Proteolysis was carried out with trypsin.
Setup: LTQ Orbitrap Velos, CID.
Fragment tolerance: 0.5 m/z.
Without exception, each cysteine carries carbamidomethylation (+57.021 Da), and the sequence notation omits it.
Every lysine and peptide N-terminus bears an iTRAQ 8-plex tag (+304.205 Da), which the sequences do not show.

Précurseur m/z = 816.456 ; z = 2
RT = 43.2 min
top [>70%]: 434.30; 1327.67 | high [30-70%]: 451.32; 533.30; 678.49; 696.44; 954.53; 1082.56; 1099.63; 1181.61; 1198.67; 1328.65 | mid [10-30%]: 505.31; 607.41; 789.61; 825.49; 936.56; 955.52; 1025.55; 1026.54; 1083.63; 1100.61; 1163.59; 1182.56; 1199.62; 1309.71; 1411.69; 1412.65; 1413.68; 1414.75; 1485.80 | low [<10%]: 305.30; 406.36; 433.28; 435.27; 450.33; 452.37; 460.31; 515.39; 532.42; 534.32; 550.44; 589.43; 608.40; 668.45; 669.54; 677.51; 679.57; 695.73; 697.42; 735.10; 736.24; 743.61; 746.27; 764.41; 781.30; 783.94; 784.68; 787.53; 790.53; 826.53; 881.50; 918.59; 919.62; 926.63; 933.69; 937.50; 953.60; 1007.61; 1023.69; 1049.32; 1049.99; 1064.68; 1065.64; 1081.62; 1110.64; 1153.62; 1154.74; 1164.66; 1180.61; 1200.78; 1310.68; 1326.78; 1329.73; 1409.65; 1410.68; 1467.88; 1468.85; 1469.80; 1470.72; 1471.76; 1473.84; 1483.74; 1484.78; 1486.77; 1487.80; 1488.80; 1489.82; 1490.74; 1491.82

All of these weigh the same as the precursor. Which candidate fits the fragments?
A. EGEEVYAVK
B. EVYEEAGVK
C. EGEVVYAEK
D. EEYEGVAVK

Which one? B, EVYEEAGVK. Tally of matched b and y ions: 7 for A, 15 for B, 4 for C and 6 for D.

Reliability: high, 99%
Interpreted peaks: a1 = 406.36 | y1-H2O = 433.28 | b1 = 434.30 | b1 13C = 435.27 | y1 = 451.32 | y1 13C = 452.37 | a2 = 505.31 | b2-H2O = 515.39 | y2-H2O = 532.42 | b2 = 533.30 | b2 13C = 534.32 | y2 = 550.44 | y3-H2O = 589.43 | y3 = 607.41 | y3 13C = 608.40 | a3 = 668.45 | y4 = 678.49 | y4 13C = 679.57 | b3 = 696.44 | b3 13C = 697.42 | b4 = 825.49 | b4 13C = 826.53 | y6-H2O = 918.59 | y6 = 936.56 | y6 13C = 937.50 | b5 = 954.53 | b5 13C = 955.52 | b6-H2O = 1007.61 | b6 = 1025.55 | b6 13C = 1026.54 | y7-H2O = 1081.62 | b7 = 1082.56 | b7 13C = 1083.63 | y7 = 1099.63 | y7 13C = 1100.61 | a8 = 1153.62 | b8-H2O = 1163.59 | b8-H2O 13C = 1164.66 | y8-H2O = 1180.61 | b8 = 1181.61 | b8 13C = 1182.56 | y8 = 1198.67 | y8 13C = 1199.62